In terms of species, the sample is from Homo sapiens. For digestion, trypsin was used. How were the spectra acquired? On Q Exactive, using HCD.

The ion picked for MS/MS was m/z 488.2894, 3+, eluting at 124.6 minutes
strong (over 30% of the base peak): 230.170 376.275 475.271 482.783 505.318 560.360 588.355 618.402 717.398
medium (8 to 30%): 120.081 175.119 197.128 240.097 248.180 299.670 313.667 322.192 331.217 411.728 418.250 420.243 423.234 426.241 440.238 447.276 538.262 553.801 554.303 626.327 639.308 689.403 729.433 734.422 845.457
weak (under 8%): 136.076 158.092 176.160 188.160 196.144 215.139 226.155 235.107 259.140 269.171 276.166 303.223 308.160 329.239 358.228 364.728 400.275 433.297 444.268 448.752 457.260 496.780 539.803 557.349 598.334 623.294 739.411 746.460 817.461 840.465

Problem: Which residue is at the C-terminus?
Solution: That is lysine (K).

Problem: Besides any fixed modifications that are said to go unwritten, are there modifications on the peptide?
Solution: Yep: a TMT 6/10/11-plex tag on the N-terminus and a TMT 6/10/11-plex tag on K9.

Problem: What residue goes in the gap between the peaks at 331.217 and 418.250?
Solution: Observed 87.033, residue mass 87.032, matched to serine (S).

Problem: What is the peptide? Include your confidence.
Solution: (tmt)-TSGIEQLEK(tmt), probability 99%

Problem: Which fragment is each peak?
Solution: 376.28 = y1; 505.32 = y2; 618.40 = y3; 746.46 = y4; 331.22 = b1; 418.25 = b2; 475.27 = b3; 588.36 = b4; 717.40 = b5; 845.46 = b6; 729.43 = y4-NH3; 364.73 = y4-H2O^2; 457.26 = b3-H2O; 303.22 = a1; 447.28 = a3; 560.36 = a4; 689.40 = a5; 817.46 = a6; 230.17 = whole tag

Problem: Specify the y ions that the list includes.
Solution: y1, y2, y3 and y4.

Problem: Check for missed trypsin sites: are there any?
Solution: None.

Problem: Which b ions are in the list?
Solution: b1, b2, b3, b4, b5 and b6.